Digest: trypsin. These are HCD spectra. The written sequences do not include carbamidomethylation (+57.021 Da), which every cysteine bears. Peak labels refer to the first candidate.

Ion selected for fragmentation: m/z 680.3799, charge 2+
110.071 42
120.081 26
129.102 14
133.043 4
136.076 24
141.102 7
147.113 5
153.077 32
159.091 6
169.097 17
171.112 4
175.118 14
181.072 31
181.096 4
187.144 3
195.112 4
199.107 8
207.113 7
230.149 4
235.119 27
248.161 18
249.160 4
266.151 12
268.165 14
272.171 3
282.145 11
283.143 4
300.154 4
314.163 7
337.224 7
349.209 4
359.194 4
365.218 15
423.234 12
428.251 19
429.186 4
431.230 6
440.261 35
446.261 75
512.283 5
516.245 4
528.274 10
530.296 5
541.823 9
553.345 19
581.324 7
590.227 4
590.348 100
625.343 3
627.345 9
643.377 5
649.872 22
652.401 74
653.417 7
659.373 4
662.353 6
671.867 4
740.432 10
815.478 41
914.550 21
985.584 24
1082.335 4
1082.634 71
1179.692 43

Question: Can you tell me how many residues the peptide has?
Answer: 12 residues.

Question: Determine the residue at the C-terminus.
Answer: That is arginine (R).

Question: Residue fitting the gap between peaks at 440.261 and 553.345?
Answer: A gap of 113.084 fits leucine or isoleucine (L/I), residue mass 113.084.

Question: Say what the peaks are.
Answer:
175.118  y1 +R
440.261  y4 +PPA
553.345  y5 +L
815.478  y7 +YV
914.550  y8 +V
985.584  y9 +A
1082.634  y10 +P
541.823  y10++
1179.692  y11 +P
590.348  y11++
181.072  b1 +[+43.0058]-H
423.234  y4-NH3
153.077  a1
671.867  precursor-NH3++
141.102  internal-PA-CO
169.097  internal-PA
171.112  internal-AV
195.112  internal-PP
266.151  internal-PPA
268.165  internal-PAV
365.218  internal-PPAV
431.230  internal-PAVY
530.296  internal-PAVYV
110.071  immonium H
136.076  immonium Y

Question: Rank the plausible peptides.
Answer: [+43.0058]-HPPAVYVLPPAR
Confidence in the match: probable

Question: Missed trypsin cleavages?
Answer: No missed sites.